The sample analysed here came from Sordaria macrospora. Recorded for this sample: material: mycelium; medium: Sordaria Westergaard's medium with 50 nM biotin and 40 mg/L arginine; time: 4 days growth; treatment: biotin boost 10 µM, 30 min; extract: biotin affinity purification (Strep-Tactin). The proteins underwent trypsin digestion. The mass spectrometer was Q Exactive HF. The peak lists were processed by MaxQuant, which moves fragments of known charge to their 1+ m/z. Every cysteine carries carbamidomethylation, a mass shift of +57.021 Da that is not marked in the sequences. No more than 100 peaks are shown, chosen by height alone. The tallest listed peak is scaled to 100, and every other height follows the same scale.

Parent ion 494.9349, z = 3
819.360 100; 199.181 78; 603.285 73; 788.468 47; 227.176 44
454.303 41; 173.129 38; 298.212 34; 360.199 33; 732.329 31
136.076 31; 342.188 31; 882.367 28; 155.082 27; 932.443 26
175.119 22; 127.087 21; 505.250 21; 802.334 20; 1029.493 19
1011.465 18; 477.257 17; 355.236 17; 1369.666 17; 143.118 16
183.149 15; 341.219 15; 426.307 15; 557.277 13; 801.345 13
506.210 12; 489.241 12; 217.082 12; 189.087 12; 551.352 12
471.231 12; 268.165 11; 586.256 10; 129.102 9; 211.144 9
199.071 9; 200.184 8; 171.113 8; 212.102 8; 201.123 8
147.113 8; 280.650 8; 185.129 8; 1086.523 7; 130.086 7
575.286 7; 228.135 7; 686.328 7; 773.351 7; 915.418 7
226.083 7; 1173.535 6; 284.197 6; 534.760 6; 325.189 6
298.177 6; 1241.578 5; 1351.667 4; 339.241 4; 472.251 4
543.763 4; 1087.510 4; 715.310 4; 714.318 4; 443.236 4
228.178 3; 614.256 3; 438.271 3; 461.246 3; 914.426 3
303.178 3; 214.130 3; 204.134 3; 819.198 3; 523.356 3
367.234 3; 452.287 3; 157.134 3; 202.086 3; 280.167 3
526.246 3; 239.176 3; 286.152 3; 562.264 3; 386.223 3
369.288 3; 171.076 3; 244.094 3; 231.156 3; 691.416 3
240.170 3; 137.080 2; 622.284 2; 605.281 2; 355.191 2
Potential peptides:
#1 LLAVGPLSENT[+27.9949]GQR, probability 90%
Elemental formula: C63H107N19O22; Calculated monoisotopic mass: 1481.7838 Da; Error: -0.6 ppm; Share of listed intensity explained: 71%; Bonds covered: 12 of 13; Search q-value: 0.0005; Protein match: Pyruvate carboxylase (SMACR_05967, A0A8S8ZUM7); Species: Sordaria macrospora
Ions assigned:
127.087 int(GP-CO)
143.118 int(AV-CO)
155.082 int(GP)
157.134 int(LA-CO)
171.113 int(AV)
173.129 int(LS-CO)
175.119 y1+
183.149 int(PL-CO)
185.129 int(LA)
189.087 int(SE-CO)
199.071 int(SE-H2O)
199.181 a2+
200.184 a2+ isotope
201.123 int(LS)
211.144 int(PL)
217.082 int(SE)
226.083 int(EN-H2O)
227.176 b2+
228.135 int(AVG)
228.178 b2+ isotope
244.094 int(EN)
268.165 int(GPL)
280.167 int(PLS-H2O)
284.197 int(LAV)
286.152 y2-NH3+
298.177 int(PLS)
298.212 b3+
303.178 y2+
325.189 int(AVGP)
341.219 int(LAVG)
342.188 y3-H2O+
360.199 y3+
367.234 int(VGPL)
426.307 a5+
454.303 b5+
471.231 y4-H2O+
489.241 y4+
534.760 y10-H2O++
543.763 y10++
551.352 b6+
586.256 y5-NH3+
603.285 y5+
714.318 y6-H2O+
732.329 y6+
801.345 y7-H2O+
802.334 y7-NH3+
819.360 y7+
914.426 y8-H2O+
915.418 y8-NH3+
932.443 y8+
1029.493 y9+
1086.523 y10+